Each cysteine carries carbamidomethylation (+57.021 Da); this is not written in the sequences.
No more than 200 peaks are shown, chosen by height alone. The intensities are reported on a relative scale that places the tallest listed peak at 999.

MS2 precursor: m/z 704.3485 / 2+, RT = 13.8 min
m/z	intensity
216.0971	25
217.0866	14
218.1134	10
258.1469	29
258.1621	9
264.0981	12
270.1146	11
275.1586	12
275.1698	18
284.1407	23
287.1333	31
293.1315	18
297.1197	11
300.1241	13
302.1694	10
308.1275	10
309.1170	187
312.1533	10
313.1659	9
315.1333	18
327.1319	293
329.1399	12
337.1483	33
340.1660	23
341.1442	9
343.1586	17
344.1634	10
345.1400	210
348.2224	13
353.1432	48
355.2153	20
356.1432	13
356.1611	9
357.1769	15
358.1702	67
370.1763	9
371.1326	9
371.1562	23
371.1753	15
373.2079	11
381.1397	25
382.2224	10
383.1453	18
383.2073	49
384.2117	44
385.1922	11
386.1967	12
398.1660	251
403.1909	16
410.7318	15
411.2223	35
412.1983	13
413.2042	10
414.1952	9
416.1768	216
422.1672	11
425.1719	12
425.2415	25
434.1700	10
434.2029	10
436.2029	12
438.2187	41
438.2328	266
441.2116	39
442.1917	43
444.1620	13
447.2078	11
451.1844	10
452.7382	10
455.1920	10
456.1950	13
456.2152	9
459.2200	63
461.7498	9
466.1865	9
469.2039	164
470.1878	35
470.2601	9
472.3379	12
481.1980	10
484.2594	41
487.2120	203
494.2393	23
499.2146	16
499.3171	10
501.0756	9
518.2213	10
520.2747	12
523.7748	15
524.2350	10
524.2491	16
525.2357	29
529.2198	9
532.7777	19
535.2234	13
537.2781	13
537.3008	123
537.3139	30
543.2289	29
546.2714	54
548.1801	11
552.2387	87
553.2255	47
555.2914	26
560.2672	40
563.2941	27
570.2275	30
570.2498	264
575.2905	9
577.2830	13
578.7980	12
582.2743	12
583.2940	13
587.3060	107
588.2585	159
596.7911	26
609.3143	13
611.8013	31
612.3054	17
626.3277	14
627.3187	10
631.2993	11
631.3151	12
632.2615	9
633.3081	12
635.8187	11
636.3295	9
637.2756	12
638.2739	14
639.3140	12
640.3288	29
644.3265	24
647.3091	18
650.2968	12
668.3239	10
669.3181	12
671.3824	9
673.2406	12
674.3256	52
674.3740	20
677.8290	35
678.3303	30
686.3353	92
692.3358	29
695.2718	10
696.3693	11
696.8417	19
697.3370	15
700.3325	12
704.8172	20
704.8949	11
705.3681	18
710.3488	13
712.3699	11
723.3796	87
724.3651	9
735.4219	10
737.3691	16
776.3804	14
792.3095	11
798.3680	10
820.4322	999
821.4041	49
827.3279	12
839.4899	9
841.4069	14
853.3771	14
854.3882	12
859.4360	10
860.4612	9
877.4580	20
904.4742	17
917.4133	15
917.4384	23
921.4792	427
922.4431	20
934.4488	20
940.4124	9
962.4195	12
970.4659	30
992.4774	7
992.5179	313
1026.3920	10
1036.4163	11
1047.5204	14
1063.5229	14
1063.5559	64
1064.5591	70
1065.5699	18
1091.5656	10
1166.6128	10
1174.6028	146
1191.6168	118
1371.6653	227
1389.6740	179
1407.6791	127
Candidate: ESQAATPWVYQK (confident, 99%)
Chemical formula: C64H94N16O20; Bond coverage: 9 of 11; Protein match: Ferric/cupric reductase transmembrane component 7 (FRE7, Q12333); Organism: Saccharomyces cerevisiae; Precursor neutral mass: 1406.682 Da; Stretches of unproven order: E1-S2, Q11-K12
Peaks accounted for: 216.0971 is int. SQ, 258.1469 is y(2)-NH3, 275.1698 is y(2), 284.1407 is int. PW, 287.1333 is int. SQA, 327.1319 is b(3)-H2O, 345.1400 is b(3), 358.1702 is int. SQAA, 383.2073 is int. PWV, 398.1660 is b(4)-H2O, 416.1768 is b(4), 438.2328 is y(3), 459.2200 is a(5), 469.2039 is b(5)-H2O, 470.1878 is b(5)-NH3, 487.2120 is b(5), 520.2747 is y(4)-NH3, 537.3008 is y(4), 546.2714 is int. PWVY, 560.2672 is a(6), 570.2498 is b(6)-H2O, 587.3060 is y(10)-H2O²⁺, 588.2585 is b(6), 631.3151 is y(11)-NH3²⁺, 674.3256 is int. PWVYQ, 723.3796 is y(5), 820.4322 is y(6), 853.3771 is b(8)-H2O, 854.3882 is b(8)-H2O 13C, 921.4792 is y(7), 970.4659 is b(9), 992.5179 is y(8), 1063.5559 is y(9), 1064.5591 is y(9) 13C, 1065.5699 is y(9) 13C2, 1191.6168 is y(10), 1407.6791 is p

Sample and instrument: Sample from Saccharomyces cerevisiae. The sample: strain: BY4741; material: isolated vacuoles; genotype: vps35 deletion; time: stationary phase. Digestion of the proteins employed trypsin. Acquisition was done on timsTOF Pro.